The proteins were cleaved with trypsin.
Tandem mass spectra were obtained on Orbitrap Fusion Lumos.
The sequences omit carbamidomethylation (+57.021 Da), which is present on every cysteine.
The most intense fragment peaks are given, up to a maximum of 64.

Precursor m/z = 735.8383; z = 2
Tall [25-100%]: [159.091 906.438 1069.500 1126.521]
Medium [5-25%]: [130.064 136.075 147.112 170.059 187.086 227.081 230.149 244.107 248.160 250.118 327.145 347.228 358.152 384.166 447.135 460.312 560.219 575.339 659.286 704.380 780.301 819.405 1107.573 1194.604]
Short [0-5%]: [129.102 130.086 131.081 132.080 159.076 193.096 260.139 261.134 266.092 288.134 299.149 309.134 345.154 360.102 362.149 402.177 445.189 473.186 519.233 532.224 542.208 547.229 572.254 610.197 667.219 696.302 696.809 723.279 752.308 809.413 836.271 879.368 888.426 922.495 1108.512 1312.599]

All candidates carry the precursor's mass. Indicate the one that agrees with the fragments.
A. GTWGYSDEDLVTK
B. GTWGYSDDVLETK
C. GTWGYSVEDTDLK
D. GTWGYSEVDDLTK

Answer A: GTWGYSDEDLVTK. Matching b and y ions: 14 for A, 11 for B, 9 for C and 10 for D.

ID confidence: 99%
Assignments: 129.102: y1-H2O+; 130.086: y1-NH3+; 131.081: a2+; 136.075: immonium Y; 147.112: y1+; 159.076: b2+; 159.091: immonium W; 230.149: y2-H2O+; 244.107: int WG; 248.160: y2+; 260.139: int TW-CO; 288.134: int TW; 327.145: b3-H2O+; 345.154: b3+; 347.228: y3+; 360.102: int DED; 384.166: b4-H2O+; 402.177: b4+; 447.135: int SDED; 460.312: y4+; 473.186: int DEDL; 547.229: b5-H2O+; 575.339: y5+; 704.380: y6+; 819.405: y7+; 888.426: y8-H2O+; 906.438: y8+; 1069.500: y9+; 1108.512: y10-H2O+; 1126.521: y10+; 1312.599: y11+
Looks chimeric with: NYSGGAITTEFGVR, charge 2, m/z 736.36; its peaks: 809.413: y7+; 922.495: y8+; 1107.573: y11+; 1194.604: y12+